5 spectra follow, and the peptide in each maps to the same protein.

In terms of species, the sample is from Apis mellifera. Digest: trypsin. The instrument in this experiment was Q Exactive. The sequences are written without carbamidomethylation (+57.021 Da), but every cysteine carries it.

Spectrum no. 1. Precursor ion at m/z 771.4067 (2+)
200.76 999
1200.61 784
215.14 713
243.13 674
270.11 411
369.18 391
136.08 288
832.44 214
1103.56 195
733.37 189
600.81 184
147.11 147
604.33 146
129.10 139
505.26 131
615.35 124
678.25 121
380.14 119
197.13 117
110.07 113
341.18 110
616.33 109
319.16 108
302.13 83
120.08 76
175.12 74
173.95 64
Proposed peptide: EIVPGDVVEVSVGDK, high, 99%
What each peak is: 129.10: y1-H2O; 147.11: y1; 197.13: int. VP; 215.14: a2; 243.13: b2; 270.11: int. PGD; 302.13: y3-NH3; 319.16: y3; 369.18: int. VPGD; 505.26: y5; 600.81: y12++; 604.33: y6; 733.37: y7; 832.44: y8; 1103.56: y11; 1200.61: y12

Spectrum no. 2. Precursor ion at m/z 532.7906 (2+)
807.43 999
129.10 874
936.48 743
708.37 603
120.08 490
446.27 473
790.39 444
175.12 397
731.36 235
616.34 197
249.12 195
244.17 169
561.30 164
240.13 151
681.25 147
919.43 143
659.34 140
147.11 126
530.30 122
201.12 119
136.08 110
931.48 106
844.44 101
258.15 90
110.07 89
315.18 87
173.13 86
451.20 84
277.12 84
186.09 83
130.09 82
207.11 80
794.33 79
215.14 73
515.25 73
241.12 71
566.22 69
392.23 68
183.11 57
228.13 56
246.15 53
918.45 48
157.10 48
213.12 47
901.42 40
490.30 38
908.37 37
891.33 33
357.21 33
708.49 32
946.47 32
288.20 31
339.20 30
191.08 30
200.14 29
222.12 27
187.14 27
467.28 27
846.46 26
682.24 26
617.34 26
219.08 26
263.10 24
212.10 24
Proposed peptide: KEVFDSIAR, high, 99%
What each peak is: 120.08: imm. F; 173.13: int. SI-CO; 175.12: y1; 183.11: int. SI-H2O; 201.12: int. SI; 240.13: b2-H2O; 241.12: b2-NH3; 246.15: y2; 258.15: b2; 263.10: int. FD; 339.20: b3-H2O; 357.21: b3; 446.27: y4; 561.30: y5; 708.37: y6; 807.43: y7; 936.48: y8

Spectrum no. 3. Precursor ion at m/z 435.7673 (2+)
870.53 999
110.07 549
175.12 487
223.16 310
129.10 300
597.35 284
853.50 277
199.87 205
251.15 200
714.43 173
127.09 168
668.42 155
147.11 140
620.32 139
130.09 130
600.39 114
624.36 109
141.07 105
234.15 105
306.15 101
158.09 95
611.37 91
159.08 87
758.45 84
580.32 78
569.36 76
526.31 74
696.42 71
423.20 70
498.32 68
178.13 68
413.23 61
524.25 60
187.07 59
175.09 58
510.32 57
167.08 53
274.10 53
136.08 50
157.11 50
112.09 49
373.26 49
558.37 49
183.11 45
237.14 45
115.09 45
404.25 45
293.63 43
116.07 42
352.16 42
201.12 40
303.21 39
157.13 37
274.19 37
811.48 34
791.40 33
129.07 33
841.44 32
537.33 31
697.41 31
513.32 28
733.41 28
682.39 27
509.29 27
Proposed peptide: RNAAIAVR, high, 99%
What each peak is: 112.09: imm. R-NH3; 157.11: y1-H2O; 158.09: y1-NH3; 175.12: y1; 274.19: y2; 413.23: b4; 498.32: a5; 509.29: b5-NH3; 526.31: b5; 569.36: a6; 580.32: b6-NH3; 597.35: b6; 600.39: y6; 668.42: a7; 696.42: b7; 697.41: y7-NH3; 714.43: y7; 870.53: precursor

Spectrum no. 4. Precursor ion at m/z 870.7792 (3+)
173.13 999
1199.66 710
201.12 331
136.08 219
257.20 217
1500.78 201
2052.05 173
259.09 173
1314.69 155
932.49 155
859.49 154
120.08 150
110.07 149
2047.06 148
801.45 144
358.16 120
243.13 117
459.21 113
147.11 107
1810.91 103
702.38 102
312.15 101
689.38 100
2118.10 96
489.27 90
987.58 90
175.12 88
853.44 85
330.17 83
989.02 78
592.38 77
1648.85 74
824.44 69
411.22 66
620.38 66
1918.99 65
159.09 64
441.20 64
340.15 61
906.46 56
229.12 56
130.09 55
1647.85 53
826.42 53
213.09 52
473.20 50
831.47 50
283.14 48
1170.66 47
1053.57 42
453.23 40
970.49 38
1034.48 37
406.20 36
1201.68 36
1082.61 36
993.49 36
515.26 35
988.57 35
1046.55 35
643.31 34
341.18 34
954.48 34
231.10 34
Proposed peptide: TVEEVLEYFSVDPDKGLSIDQVK, high, 99%
What each peak is: 120.08: imm. F; 130.09: y1-NH3; 136.08: imm. Y; 147.11: y1; 173.13: a2; 201.12: b2; 213.09: int. DP; 229.12: int. VE; 231.10: int. EE-CO; 243.13: int. LE; 259.09: int. EE; 312.15: b3-H2O; 330.17: b3; 340.15: int. VEE-H2O; 341.18: int. PDK; 358.16: int. VEE; 406.20: int. LEY; 441.20: b4-H2O; 459.21: b4; 489.27: y4; 689.38: y6; 824.44: y15++; 859.49: y8; 970.49: y17++; 987.58: y9; 1199.66: y11; 1314.69: y12; 1500.78: y14; 1647.85: y15; 1648.85: y15 isotope; 1810.91: y16

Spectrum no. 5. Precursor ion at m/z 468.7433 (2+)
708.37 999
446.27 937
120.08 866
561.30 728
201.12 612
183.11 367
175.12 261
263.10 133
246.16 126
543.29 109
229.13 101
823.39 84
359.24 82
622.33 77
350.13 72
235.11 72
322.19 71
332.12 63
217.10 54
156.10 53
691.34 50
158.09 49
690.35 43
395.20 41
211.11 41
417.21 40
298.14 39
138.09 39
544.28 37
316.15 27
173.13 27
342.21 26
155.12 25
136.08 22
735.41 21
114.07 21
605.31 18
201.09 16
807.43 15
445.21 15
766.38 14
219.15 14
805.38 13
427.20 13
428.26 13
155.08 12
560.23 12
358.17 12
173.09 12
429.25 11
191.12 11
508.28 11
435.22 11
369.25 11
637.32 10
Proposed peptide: EVFDSIAR, high, 99%
What each peak is: 120.08: imm. F; 158.09: y1-NH3; 175.12: y1; 201.12: a2; 211.11: b2-H2O; 229.13: y2-NH3; 235.11: int. FD-CO; 246.16: y2; 263.10: int. FD; 298.14: int. DSI-H2O; 316.15: int. DSI; 332.12: int. FDS-H2O; 342.21: y3-NH3; 350.13: int. FDS; 358.17: b3-H2O; 359.24: y3; 428.26: y4-H2O; 429.25: y4-NH3; 446.27: y4; 543.29: y5-H2O; 560.23: b5-H2O; 561.30: y5; 708.37: y6; 807.43: y7

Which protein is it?
Calcium-transporting ATPase (410371, A0A7M7GXB9).

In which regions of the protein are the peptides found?
TVEEVLEYFSVDPDKGLSIDQVK (8-30), EIVPGDVVEVSVGDK (144-158), RNAAIAVR (465-472), KEVFDSIAR (605-613), EVFDSIAR (606-613).

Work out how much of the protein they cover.
A total of 55 of 1020 residues (5%).